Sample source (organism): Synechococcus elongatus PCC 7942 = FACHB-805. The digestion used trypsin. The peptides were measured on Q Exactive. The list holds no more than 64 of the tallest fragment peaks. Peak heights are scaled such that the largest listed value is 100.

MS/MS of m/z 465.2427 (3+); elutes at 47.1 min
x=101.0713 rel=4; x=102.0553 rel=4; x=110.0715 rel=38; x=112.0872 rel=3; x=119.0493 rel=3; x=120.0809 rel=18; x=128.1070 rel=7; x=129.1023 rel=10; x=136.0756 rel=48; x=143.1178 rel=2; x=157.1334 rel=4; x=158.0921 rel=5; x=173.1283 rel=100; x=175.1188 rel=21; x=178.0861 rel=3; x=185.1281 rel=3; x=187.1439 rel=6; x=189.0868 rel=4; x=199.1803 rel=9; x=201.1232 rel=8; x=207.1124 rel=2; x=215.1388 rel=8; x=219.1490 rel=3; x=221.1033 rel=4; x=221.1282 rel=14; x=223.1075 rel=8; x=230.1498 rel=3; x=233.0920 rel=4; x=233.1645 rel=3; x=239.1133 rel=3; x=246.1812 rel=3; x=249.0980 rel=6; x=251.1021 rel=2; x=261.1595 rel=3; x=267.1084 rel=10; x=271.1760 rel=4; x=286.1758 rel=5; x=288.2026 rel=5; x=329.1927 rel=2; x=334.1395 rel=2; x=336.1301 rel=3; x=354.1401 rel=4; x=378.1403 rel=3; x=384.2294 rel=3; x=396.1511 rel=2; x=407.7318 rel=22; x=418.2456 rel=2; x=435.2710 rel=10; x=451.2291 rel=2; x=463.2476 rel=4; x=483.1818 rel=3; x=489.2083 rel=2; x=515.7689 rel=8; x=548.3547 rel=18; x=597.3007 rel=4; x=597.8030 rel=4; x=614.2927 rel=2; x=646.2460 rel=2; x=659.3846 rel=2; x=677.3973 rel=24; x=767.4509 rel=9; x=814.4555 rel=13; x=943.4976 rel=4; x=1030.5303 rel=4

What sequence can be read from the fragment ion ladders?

A neutral mass of 1392.706 Da follows from the precursor at m/z 465.2427 with charge 3+.

Beginning at water plus a proton (19.018), read the y ions from the C-terminus:
y1 175.1188: +156.1010 = R
y2 288.2026: +113.0838 = L/I
y3 435.2710: +147.0684 = F
y4 548.3547: +113.0837 = L/I
y5 677.3973: +129.0426 = E
y6 814.4555: +137.0582 = H
y7 943.4976: +129.0421 = E
y8 1030.5303: +87.0327 = S
From the final y ion to the full peptide (MH+): 363.18 = residues not identified by this step

These steps get as far as <363.18>SEHELFLR, leaving the gaps open. Leu and Ile weigh the same, so both are written L.

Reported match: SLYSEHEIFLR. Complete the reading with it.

SLY accounts for the 363.18 gap (calc. 363.179).
The whole peptide comes to 1392.704 Da, against 1392.706 measured.

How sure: near certain
Ion assignments:
* 102.0553 = immonium E
* 110.0715 = immonium H
* 112.0872 = immonium R-NH3
* 120.0809 = immonium F
* 136.0756 = immonium Y
* 158.0921 = y1-NH3
* 173.1283 = a2
* 175.1188 = y1
* 201.1232 = b2
* 223.1075 = internal-YS-CO
* 233.0920 = internal-YS-H2O
* 233.1645 = internal-IF-CO
* 239.1133 = internal-EH-CO
* 249.0980 = internal-EH-H2O
* 251.1021 = internal-YS
* 261.1595 = internal-IF
* 267.1084 = internal-EH
* 271.1760 = y2-NH3
* 288.2026 = y2
* 336.1301 = internal-SEH-H2O
* 354.1401 = internal-SEH
* 378.1403 = internal-EHE-H2O
* 396.1511 = internal-EHE
* 407.7318 = y6^2
* 418.2456 = y3-NH3
* 435.2710 = y3
* 463.2476 = y7-H2O^2
* 483.1818 = internal-SEHE
* 515.7689 = y8^2
* 548.3547 = y4
* 597.3007 = y9^2
* 597.8030 = y9^2 isotope
* 659.3846 = y5-H2O
* 677.3973 = y5
* 814.4555 = y6
* 943.4976 = y7
* 1030.5303 = y8